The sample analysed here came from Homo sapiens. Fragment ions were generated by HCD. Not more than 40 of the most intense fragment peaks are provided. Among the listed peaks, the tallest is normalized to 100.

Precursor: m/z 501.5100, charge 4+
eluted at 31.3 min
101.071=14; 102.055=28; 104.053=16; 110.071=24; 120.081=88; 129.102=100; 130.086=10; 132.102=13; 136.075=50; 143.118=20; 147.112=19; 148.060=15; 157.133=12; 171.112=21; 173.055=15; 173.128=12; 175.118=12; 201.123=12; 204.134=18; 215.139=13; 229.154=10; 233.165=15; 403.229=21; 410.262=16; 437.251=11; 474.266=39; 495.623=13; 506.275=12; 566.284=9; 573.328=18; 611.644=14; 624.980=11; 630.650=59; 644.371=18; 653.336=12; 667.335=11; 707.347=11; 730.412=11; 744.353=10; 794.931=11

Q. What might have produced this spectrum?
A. LGDEETVRKAMEAVAAQGK
How sure: 99%

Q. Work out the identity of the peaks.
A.
147.112 → y1+
204.134 → y2+
403.229 → y4+
474.266 → y5+
573.328 → y6+
644.371 → y7+
730.412 → y14++
794.931 → y15++
611.644 → y17+++
630.650 → y18+++
171.112 → b2+
129.102 → y1-H2O+
130.086 → y1-NH3+
143.118 → a2+
101.071 → imm Q
102.055 → imm E
104.053 → imm M

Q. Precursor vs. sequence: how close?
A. Calculation gives m/z 501.5111, hence an error of -2.2 ppm.

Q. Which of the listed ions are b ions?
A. b2.

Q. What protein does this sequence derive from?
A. Phosphoglycerate mutase 2 (PGAM2, P15259), residues 233 to 251; the same sequence is also encoded elsewhere (other genes: 1).